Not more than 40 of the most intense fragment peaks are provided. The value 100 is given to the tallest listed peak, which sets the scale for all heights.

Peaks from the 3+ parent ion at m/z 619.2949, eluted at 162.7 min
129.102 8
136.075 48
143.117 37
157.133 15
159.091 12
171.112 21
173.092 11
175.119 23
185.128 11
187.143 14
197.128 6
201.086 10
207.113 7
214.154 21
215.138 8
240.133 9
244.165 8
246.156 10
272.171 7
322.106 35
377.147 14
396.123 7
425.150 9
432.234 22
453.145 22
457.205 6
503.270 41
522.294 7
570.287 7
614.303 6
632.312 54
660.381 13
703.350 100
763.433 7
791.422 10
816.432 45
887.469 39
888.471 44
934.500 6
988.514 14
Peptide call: AVC[Trioxidation]MLSNTTAIAEAWAR - 0.90
Calculated mass: 1854.8604 Da | Mass error: +1.3 ppm | Backbone bonds with an ion: 12 of 16 | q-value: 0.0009 | Precursor neutral mass: 1854.863 Da
Fragment matches:
129.102 8 ?
136.075 48 ?
143.117 37 a2
157.133 15 AI-28 internal
159.091 12 Imm-W
171.112 21 b2
173.092 11 TA internal
175.119 23 y1
185.128 11 AI internal
187.143 14 ?
197.128 6 ?
201.086 10 AE internal
207.113 7 ?
214.154 21 ?
215.138 8 ?
240.133 9 ?
244.165 8 ?
246.156 10 y2
272.171 7 ?
322.106 35 b3
377.147 14 ?
396.123 7 C[Trioxidation]ML internal
425.150 9 a4
432.234 22 y3
453.145 22 b4
457.205 6 ?
503.270 41 y4
522.294 7 ?
570.287 7 ?
614.303 6 y5-18
632.312 54 y5
660.381 13 ?
703.350 100 y6
763.433 7 ?
791.422 10 ?
816.432 45 y7
887.469 39 y8
888.471 44 ?
934.500 6 ?
988.514 14 y9

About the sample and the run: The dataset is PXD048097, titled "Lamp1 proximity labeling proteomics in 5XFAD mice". Sample: Mus musculus. Recorded for this sample: treatment: proximity labeling with Lamp1 bait. The digestion used trypsin. How were the spectra acquired? On Q Exactive, using HCD.